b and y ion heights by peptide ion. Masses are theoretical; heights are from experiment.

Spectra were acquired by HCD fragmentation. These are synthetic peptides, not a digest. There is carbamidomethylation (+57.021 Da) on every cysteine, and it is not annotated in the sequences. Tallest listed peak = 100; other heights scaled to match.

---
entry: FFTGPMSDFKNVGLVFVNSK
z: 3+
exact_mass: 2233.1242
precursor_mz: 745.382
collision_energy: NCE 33
peakList:
- [147.113, 50, "y1"]
- [234.145, 75, "y2"]
- [295.144, 100, "b2"]
- [348.188, 82, "y3"]
- [396.192, 17, "b3"]
- [447.256, 41, "y4"]
- [453.213, 7, "b4"]
- [594.325, 82, "y5"]
- [676.390, 19, "y12^2"]
- [693.393, 45, "y6"]
- [777.420, 20, "y14^2"]
- [806.477, 9, "y7"]
- [863.499, 72, "y8"]
- [891.466, 40, "y16^2"]
- [919.977, 41, "y17^2"]
- [970.501, 45, "y18^2"]
- [1044.035, 10, "y19^2"]
- [1076.610, 44, "y10"]
- [1204.705, 8, "y11"]

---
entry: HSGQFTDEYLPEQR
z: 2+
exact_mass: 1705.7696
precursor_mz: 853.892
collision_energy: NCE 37
peakList:
- [175.119, 37, "y1"]
- [225.098, 100, "b2"]
- [282.120, 12, "b3"]
- [303.178, 67, "y2"]
- [410.178, 23, "b4"]
- [432.220, 3, "y3"]
- [529.273, 76, "y4"]
- [557.247, 6, "b5"]
- [642.357, 18, "y5"]
- [658.294, 2, "b6"]
- [773.321, 10, "b7"]
- [805.420, 31, "y6"]
- [902.364, 9, "b8"]
- [934.463, 66, "y7"]
- [1049.490, 21, "y8"]
- [1065.427, 8, "b9"]
- [1150.537, 33, "y9"]
- [1178.511, 4, "b10"]
- [1297.606, 27, "y10"]
- [1425.664, 7, "y11"]
- [1482.686, 34, "y12"]
- [1569.718, 36, "y13"]

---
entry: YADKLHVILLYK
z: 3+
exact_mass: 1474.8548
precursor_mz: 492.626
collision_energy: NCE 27
peakList:
- [147.113, 18, "y1"]
- [235.108, 20, "b2"]
- [310.176, 19, "y2"]
- [350.135, 3, "b3"]
- [364.690, 17, "b6^2"]
- [374.752, 2, "y6^2"]
- [414.224, 20, "b7^2"]
- [423.260, 9, "y3"]
- [443.281, 7, "y7^2"]
- [470.766, 13, "b8^2"]
- [478.230, 1, "b4"]
- [499.823, 7, "y8^2"]
- [527.308, 27, "b9^2"]
- [536.344, 23, "y4"]
- [563.871, 16, "y9^2"]
- [583.850, 14, "b10^2"]
- [591.314, 2, "b5"]
- [621.384, 73, "y10^2"]
- [649.428, 35, "y5"]
- [656.903, 100, "y11^2"]
- [665.382, 4, "b11^2"]
- [728.373, 15, "b6"]
- [748.497, 16, "y6"]
- [827.441, 5, "b7"]
- [885.556, 14, "y7"]
- [940.525, 2, "b8"]
- [998.640, 6, "y8"]
- [1053.609, 3, "b9"]
- [1166.693, 5, "b10"]

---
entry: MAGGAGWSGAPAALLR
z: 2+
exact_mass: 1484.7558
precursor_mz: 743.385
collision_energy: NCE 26
peakList:
- [175.119, 6, "y1"]
- [288.203, 8, "y2"]
- [317.128, 6, "b4"]
- [388.165, 9, "b5"]
- [445.186, 10, "b6"]
- [631.266, 14, "b7"]
- [640.414, 49, "y6"]
- [642.346, 9, "y14^2"]
- [768.473, 57, "y8"]
- [846.356, 6, "b10"]
- [855.505, 100, "y9"]
- [1041.584, 31, "y10"]
- [1098.605, 49, "y11"]
- [1169.643, 10, "y12"]
- [1283.686, 7, "y14"]

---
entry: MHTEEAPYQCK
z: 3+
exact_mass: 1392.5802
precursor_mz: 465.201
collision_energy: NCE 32
peakList:
- [147.113, 14, "y1"]
- [269.107, 61, "b2"]
- [307.143, 43, "y2"]
- [314.623, 4, "b5^2"]
- [348.163, 100, "y5^2"]
- [350.142, 2, "b6^2"]
- [370.154, 18, "b3"]
- [383.681, 1, "y6^2"]
- [435.202, 22, "y3"]
- [499.197, 25, "b4"]
- [598.265, 81, "y4"]
- [628.240, 64, "b5"]
- [695.318, 92, "y5"]
- [699.277, 30, "b6"]
- [766.355, 2, "y6"]

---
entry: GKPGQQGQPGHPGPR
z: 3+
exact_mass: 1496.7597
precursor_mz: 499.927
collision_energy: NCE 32
peakList:
- [175.119, 2, "y1"]
- [186.124, 33, "b2"]
- [213.627, 5, "y4^2"]
- [272.172, 3, "y2"]
- [282.156, 6, "y5^2"]
- [310.667, 1, "y6^2"]
- [329.193, 4, "y3"]
- [340.198, 1, "b4"]
- [359.193, 22, "y7^2"]
- [391.201, 1, "b8^2"]
- [426.246, 100, "y4"]
- [451.733, 4, "y9^2"]
- [515.763, 4, "y10^2"]
- [536.768, 6, "b11^2"]
- [563.305, 8, "y5"]
- [579.792, 3, "y11^2"]
- [608.302, 17, "y12^2"]
- [620.326, 6, "y6"]
- [653.337, 2, "b7"]
- [656.829, 71, "y13^2"]
- [717.379, 54, "y7"]
- [781.395, 5, "b8"]
- [845.438, 3, "y8"]
- [902.459, 9, "y9"]
- [935.469, 4, "b10"]
- [1030.518, 4, "y10"]
- [1215.598, 1, "y12"]

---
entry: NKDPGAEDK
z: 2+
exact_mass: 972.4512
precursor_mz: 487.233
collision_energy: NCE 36
peakList:
- [147.113, 12, "y1"]
- [243.145, 11, "b2"]
- [262.140, 16, "y2"]
- [308.650, 4, "y6^2"]
- [358.172, 17, "b3"]
- [391.182, 4, "y3"]
- [430.211, 4, "y8^2"]
- [462.219, 7, "y4"]
- [519.241, 10, "y5"]
- [616.294, 100, "y6"]
- [712.326, 1, "b7"]
- [731.321, 14, "y7"]
- [859.416, 1, "y8"]

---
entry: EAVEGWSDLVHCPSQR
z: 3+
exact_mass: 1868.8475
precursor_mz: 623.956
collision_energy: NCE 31
peakList:
- [175.119, 9, "y1"]
- [201.087, 36, "b2"]
- [300.155, 10, "b3"]
- [392.680, 17, "y6^2"]
- [442.214, 5, "y7^2"]
- [487.262, 33, "y4"]
- [498.756, 9, "y8^2"]
- [556.269, 14, "y9^2"]
- [599.785, 42, "y10^2"]
- [647.293, 29, "y5"]
- [692.825, 27, "y11^2"]
- [721.336, 100, "y12^2"]
- [784.346, 41, "b14^2"]
- [784.352, 41, "y6"]
- [785.857, 65, "y13^2"]
- [835.391, 25, "y14^2"]
- [883.420, 15, "y7"]
- [996.504, 5, "y8"]
- [1198.563, 4, "y10"]